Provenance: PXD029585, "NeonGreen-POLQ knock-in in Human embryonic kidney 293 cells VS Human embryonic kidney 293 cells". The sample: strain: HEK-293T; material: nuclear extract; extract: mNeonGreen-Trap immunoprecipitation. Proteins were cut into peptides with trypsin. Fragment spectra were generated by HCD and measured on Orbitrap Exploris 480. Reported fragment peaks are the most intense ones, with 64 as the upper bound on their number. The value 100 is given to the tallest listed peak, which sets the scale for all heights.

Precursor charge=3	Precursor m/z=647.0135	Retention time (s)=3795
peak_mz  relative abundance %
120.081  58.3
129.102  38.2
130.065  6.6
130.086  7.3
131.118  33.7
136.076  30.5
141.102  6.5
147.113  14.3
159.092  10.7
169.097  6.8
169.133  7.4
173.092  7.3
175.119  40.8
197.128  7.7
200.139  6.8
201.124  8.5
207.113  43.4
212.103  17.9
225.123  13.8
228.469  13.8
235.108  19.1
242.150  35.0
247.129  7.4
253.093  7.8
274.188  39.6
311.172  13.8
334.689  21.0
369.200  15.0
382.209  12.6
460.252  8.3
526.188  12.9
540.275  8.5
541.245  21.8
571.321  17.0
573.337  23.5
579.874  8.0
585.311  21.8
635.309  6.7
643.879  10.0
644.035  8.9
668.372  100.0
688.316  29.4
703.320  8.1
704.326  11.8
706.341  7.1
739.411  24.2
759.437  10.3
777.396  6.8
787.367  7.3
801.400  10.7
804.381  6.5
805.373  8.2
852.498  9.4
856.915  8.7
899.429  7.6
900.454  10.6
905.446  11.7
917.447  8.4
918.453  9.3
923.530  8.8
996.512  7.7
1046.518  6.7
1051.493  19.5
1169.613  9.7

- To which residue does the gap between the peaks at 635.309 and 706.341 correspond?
  The gap is 71.032, which matches alanine (A), residue mass 71.037.

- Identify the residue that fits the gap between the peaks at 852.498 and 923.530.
  That is a gap of 71.032, so it matches alanine (A) (residue mass 71.037).

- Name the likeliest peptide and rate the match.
  * SFETAVAPNVALAPPAQQK - 99%

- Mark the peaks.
  120.081 (F immonium), 129.102 (y1-H2O), 130.086 (y1-NH3), 147.113 (y1), 207.113 (a2), 235.108 (b2), 242.150 (internal-AVA), 311.172 (internal-PNV), 334.689 (y6++), 382.209 (internal-VAPN), 571.321 (y5), 635.309 (b6), 668.372 (y6), 706.341 (b7), 739.411 (y7), 852.498 (y8), 899.429 (b9-H2O), 917.447 (b9), 918.453 (b9 13C), 923.530 (y9)

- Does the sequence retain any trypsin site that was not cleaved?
  No site was missed.

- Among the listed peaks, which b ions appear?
  b2, b6, b7 and b9.

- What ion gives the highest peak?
  m/z 668.372: y6, the last 6 residues (PPAQQK), charge 1+.

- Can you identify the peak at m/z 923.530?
  You are looking at y9 at m/z 923.530, which corresponds to the last 9 residues (ALAPPAQQK), charge 1+.